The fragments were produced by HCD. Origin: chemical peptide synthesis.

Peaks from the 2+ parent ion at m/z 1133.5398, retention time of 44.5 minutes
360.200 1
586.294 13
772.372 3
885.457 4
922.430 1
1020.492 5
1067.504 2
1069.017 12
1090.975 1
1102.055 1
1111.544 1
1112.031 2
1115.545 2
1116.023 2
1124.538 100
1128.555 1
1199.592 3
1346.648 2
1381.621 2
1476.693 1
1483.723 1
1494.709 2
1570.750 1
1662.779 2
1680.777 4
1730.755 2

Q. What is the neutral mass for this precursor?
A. It comes to 2265.065 Da, via (m/z − 1.00728) × 2.

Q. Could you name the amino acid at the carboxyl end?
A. Arginine, i.e. R.

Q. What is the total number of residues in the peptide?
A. 19 residues.

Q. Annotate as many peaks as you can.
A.
| m/z | ion |
|---|---|
| 360.200 | y3 +QGR |
| 586.294 | y5 +PE |
| 772.372 | y6 +W |
| 885.457 | y7 +L |
| 1128.555 | y9 +QD |
| 1199.592 | y10 +A |
| 1346.648 | y11 +F |
| 1483.723 | y12 +H |
| 1570.750 | y13 +S |
| 1730.755 | y14 +C(+57.02) |
| 922.430 | y15++ +I |
| 1020.492 | y17++ +PV |
| 1069.017 | y18++ +P |
| 1067.504 | b9 |
| 1381.621 | b12 +AQD |
| 1494.709 | b13 +L |
| 1680.777 | b14 +W |
| 1476.693 | b13-H2O |
| 1662.779 | b14-H2O |
| 1124.538 | precursor-H2O++ |

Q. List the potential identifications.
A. EPPVIC(+57.02)SHFAQDLWPEQGR (99%)

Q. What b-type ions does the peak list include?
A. b9, b12, b13 and b14.

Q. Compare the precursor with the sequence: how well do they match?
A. By calculation the m/z is 1133.5391, which means an error of +0.6 ppm.

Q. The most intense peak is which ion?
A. For m/z 1124.538, the assignment is precursor-H2O++: the whole peptide after loss of water.

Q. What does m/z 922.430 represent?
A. m/z 922.430 is y15++: the last 15 residues (ICSHFAQDLWPEQGR), charge 2+.